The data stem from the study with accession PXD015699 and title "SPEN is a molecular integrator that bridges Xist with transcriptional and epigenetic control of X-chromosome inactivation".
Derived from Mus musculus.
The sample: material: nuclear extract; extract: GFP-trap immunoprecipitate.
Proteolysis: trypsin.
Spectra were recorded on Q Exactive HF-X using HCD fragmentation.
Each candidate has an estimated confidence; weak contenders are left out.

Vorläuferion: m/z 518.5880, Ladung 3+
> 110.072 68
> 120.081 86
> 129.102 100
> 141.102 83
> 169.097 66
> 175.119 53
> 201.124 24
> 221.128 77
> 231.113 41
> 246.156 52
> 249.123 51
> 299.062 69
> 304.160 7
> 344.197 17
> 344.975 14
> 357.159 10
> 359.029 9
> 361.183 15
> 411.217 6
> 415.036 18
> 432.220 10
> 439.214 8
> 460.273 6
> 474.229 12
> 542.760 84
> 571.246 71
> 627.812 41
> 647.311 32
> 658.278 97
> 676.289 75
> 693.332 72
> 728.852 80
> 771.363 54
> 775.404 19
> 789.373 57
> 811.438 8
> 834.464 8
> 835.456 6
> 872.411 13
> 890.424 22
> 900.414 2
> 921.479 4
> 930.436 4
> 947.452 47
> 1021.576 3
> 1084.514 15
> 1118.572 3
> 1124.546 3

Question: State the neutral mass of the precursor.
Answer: Using (m/z − 1.00728) × 3, the mass is 1552.742 Da.

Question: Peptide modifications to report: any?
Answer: No modifications to list.

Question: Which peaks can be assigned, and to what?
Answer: y1 (175.119) | y2 (304.160) | y3 (432.220) | y5 (647.311) | y6 (775.404) | y7 (890.424) | y8 (947.452) | y8^2 (474.229) | y9 (1084.514) | y9^2 (542.760) | y11^2 (627.812) | y12^2 (693.332) | y13^2 (728.852) | b2 (169.097) | b4 (357.159) | y8-NH3 (930.436) | a2 (141.102) | int. MGIH (439.214) | Imm-H (110.072)

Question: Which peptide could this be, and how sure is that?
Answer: PAMGIHGDKSQQER
Certainty: 99%
Also possible: none

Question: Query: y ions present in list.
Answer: y1, y2, y3, y5, y6, y7, y8, y9, y11, y12 and y13.

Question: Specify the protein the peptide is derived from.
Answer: Probable ATP-dependent RNA helicase DDX5 (Ddx5, Q61656), residues 367 to 380.

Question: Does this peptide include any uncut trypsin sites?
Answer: Total missed: 1 (after K9).

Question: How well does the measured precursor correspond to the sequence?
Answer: The deviation from the calculated m/z of 518.5878 is +0.4 ppm.